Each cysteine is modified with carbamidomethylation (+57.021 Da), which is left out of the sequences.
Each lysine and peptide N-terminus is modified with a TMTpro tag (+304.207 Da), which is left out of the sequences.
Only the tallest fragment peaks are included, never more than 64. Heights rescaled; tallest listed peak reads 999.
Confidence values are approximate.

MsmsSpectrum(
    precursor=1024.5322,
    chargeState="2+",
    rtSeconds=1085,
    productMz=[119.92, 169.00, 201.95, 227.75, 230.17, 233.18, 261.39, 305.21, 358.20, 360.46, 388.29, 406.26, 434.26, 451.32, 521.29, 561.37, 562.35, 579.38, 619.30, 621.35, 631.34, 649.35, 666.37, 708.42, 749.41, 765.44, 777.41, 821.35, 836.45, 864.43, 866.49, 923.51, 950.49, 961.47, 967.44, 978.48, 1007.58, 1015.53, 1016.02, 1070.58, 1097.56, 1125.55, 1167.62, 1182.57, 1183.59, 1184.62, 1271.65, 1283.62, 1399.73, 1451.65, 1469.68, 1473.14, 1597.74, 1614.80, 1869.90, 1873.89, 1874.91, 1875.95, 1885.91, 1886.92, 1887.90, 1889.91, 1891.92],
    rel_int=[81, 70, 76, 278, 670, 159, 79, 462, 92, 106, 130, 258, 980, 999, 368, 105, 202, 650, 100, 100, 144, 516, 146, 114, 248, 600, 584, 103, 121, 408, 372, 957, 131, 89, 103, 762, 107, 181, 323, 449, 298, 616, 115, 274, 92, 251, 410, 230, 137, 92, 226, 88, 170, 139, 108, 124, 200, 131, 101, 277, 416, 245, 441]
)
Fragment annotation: 451.32 = y(1) +K | 579.38 = y(2) +Q | 708.42 = y(3) +E | 765.44 = y(4) +G | 866.49 = y(5) +T | 923.51 = y(6) +G | 1070.58 = y(7) +F | 1184.62 = y(8) +N | 1271.65 = y(9) +S | 1399.73 = y(10) +Q | 1614.80 = y(12) +SQ | 434.26 = b(1) +E | 521.29 = b(2) +S | 649.35 = b(3) +Q | 777.41 = b(4) +Q | 864.43 = b(5) +S | 978.48 = b(6) +N | 1125.55 = b(7) +F | 1182.57 = b(8) +G | 1283.62 = b(9) +T | 1469.68 = b(11) +GE | 1597.74 = b(12) +Q | 561.37 = y(2)-H2O | 562.35 = y(2)-NH3 | 631.34 = b(3)-H2O | 961.47 = b(6)-NH3 | 406.26 = a(1) | 621.35 = a(3) | 749.41 = a(4) | 950.49 = a(6) | 1097.56 = a(7) | 1015.53 = precursor-H2O^2+ | 1016.02 = precursor-NH3^2+ | 305.21 = whole tag
ID: ESQQSNFGTGEQK - almost certain, 99%
Precursor error: +1.5 ppm
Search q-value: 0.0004
Protein match: AF4/FMR2 family member 4 (AFF4, Q9UHB7)
Neutral mass: 2047.050 Da

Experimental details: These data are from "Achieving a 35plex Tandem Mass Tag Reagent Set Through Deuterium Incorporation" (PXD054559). Taxon: Homo sapiens. Sample conditions: material: cells. Proteolytic enzyme: trypsin. MS2 fragmentation method: HCD.